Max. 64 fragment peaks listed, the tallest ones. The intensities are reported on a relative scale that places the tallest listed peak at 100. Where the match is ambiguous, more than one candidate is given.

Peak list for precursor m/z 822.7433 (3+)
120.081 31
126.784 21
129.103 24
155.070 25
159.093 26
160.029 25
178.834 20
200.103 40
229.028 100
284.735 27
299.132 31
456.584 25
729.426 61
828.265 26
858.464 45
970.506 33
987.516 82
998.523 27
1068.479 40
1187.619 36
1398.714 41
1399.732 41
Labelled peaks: {"y7": 729.426, "y8 +E": 858.464, "y9 +E": 987.516, "y11 +SL": 1187.619, "y13 +PN": 1398.714, "b2 +AQ": 200.103, "b12": 1068.479, "int PNS": 299.132}
Top candidate: AQEAAGGSEGPLPNSLEEADALLAR
Posterior probability: 0.90
Runners-up: none close
Monoisotopic mass: 2465.2034 Da | Matched intensity: 45% | From protein: Spectrin beta chain, non-erythrocytic 4 (SPTBN4, Q9H254) | Taxon: Homo sapiens | Measured neutral mass: 2465.208 Da | Residues whose order the peaks leave open: A1-Q2, E3-L12, P13-N14, S15-L16, A19-R25

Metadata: Organism: Homo sapiens. Sample details: material: frontal cortex; clinical group: Alzheimer's disease. The sample was digested using trypsin. How were the spectra acquired? On Orbitrap Eclipse, using HCD.